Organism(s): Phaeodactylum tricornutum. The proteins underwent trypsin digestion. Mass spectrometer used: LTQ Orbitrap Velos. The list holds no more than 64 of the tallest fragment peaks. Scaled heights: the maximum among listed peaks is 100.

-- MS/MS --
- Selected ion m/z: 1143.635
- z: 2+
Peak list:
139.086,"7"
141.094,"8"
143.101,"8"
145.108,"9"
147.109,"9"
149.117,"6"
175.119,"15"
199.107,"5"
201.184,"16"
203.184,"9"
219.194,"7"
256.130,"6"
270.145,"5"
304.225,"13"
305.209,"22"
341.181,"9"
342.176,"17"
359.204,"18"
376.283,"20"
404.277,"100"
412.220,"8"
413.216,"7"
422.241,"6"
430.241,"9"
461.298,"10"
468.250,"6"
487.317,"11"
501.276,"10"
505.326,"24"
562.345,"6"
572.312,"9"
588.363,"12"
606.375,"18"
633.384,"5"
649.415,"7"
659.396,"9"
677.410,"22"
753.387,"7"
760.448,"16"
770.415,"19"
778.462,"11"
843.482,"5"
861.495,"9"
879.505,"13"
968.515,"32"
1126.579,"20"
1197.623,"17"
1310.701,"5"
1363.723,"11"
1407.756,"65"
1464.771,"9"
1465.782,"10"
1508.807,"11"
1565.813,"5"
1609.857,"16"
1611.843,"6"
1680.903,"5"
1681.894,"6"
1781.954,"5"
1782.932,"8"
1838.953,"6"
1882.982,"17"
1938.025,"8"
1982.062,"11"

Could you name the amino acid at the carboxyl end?
R (arginine).

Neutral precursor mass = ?
That works out to 2285.255 Da: (m/z − 1.00728) × 2.

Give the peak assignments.
b1 at 404.277; y15 at 1407.756; y10 at 968.515; b2 at 505.326; b4 at 677.410; y12 at 1126.579; a1 at 376.283; y8 at 770.415; b3 at 606.375; y3 at 359.204; y3-NH3 at 342.176; y13 at 1197.623; y20 at 1882.982; y17 at 1609.857; b5-H2O at 760.448; y1 at 175.119; b6 at 879.505; b3-H2O at 588.363; b5 at 778.462; y16 at 1508.807; b2-H2O at 487.317; y5 at 501.276; y4 at 430.241; b6-H2O at 861.495; y6 at 572.312; internal-PTAA at 341.181; b4-H2O at 659.396; internal-PTAAA at 412.220; y8-NH3 at 753.387; y4-NH3 at 413.216; a4 at 649.415; y18+i at 1681.894; internal-GTP at 256.130; internal-TP at 199.107; y14 at 1310.701; y19 at 1781.954; internal-PTA at 270.145; y18 at 1680.903

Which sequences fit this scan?
  (+304.21)-VTTATTPIAGTPTPTAAAPSR - secure, 99%

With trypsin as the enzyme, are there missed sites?
None.